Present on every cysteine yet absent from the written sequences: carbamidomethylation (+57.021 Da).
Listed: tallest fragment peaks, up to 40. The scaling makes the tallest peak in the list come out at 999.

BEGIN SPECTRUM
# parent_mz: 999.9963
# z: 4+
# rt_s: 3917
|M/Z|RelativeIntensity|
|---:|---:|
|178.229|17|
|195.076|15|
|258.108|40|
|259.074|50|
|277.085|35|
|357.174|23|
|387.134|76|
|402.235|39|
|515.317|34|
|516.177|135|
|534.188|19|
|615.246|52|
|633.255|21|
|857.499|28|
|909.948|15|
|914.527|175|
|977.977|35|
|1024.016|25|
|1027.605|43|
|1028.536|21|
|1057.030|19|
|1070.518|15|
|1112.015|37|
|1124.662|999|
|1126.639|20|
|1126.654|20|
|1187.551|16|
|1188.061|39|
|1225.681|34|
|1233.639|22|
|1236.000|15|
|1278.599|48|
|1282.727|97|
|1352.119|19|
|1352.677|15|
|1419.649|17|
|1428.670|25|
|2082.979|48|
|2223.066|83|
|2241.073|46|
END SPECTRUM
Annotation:
258.108,QE internal
259.074,b_2-H2O
277.085,b_2
357.174,QEV internal
387.134,b_3-H2O
402.235,y_4
515.317,y_5
516.177,b_4-H2O
534.188,b_4
615.246,b_5-H2O
633.255,b_5
857.499,y_8
914.527,y_9
1027.605,y_10
1124.662,y_11
1233.639,y_23²⁺
1282.727,y_13
Best match: EM(+15.99)QEVESNLQEVVFDHLHATAYQGTPLGQTILGPTK
Est. probability: 90%
Runners-up: n/a
Theoretical neutral mass: 3995.9575 Da; Error: -0.4 ppm; Share of listed intensity explained: 75%; From protein: Mitochondrial-processing peptidase subunit beta (UQCR-C1, Q9VFF0); Protein positions: 164-199; Protein's organism: Drosophila melanogaster; Precursor neutral mass: 3995.956 Da; Residues the ladder does not order: E1-M2, Q3-E4, E6-V13, F14-Q23, G24-T25, Q29-I31, G33-K36

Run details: Sample from Drosophila melanogaster. Conditions of this sample: strain: S2 cells; material: nuclear extract; extract: immunoprecipitation eluate. Proteolytic enzyme: trypsin. The mass spectrometer was Orbitrap Fusion Lumos.